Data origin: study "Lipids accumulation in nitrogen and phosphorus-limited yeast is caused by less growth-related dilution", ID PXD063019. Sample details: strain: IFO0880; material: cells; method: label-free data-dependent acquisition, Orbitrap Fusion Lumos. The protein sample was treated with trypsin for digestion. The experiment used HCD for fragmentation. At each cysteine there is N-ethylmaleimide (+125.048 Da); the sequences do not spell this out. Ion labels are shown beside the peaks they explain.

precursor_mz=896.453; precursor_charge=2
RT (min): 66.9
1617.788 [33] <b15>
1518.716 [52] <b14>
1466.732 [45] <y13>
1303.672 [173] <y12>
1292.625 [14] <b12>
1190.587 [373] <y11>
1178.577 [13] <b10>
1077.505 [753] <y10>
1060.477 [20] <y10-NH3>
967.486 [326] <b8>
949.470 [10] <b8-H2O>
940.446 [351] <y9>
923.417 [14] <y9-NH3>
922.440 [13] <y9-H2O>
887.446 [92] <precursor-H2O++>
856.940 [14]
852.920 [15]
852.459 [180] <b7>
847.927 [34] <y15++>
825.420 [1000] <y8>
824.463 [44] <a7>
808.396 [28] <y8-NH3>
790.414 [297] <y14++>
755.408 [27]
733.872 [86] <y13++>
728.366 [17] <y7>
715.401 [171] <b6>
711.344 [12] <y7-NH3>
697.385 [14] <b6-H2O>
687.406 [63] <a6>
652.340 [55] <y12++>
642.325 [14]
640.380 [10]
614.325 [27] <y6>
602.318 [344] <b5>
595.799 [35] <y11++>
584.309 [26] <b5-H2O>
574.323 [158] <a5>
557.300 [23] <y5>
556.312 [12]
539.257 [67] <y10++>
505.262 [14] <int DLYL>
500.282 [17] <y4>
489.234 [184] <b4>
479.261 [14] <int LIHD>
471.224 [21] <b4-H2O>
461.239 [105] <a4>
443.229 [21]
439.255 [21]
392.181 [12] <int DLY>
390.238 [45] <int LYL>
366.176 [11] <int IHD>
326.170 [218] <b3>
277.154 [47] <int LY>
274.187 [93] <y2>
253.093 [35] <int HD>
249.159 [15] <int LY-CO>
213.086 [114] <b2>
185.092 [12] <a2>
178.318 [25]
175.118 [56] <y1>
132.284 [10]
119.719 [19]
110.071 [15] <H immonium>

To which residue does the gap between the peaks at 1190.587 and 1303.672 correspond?
For a gap of 113.085, the match is leucine or isoleucine (L/I), with residue mass 113.084.

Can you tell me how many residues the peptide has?
16 residues.

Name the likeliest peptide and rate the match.
PDLYLIHDPNGGPEVR
Reliability: 0.99
Not ruled out: -

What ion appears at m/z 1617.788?
The ion b15 gives the peak at m/z 1617.788; it corresponds to the first 15 residues (PDLYLIHDPNGGPEV), charge 1+.